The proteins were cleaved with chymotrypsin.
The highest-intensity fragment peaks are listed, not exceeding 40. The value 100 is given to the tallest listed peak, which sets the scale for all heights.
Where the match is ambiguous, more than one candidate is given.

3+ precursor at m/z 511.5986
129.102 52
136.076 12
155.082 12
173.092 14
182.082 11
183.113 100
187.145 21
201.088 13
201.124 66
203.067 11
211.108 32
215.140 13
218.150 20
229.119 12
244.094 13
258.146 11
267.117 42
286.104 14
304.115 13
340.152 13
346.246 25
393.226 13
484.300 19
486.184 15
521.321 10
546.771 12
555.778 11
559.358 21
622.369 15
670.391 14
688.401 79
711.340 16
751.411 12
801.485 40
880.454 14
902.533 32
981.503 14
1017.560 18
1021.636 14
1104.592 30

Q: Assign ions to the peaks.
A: y1-H2O 129.102 | int(EA-CO) 173.092 | int(TI-CO) 187.145 | int(EA) 201.088 | a2 201.124 | int(SD) 203.067 | b2-H2O 211.108 | int(TI) 215.140 | y2 218.150 | b2 229.119 | int(EN) 244.094 | int(SDT-H2O) 286.104 | int(SDT) 304.115 | b3-H2O 340.152 | y3 346.246 | y5 559.358 | y6-H2O 670.391 | y6 688.401 | y7 801.485 | y8 902.533 | y9 1017.560 | y10 1104.592

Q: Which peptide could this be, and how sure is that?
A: EVEASDTIENVKAK - firm, 99%

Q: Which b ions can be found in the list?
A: b2.

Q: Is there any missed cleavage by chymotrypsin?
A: There are none.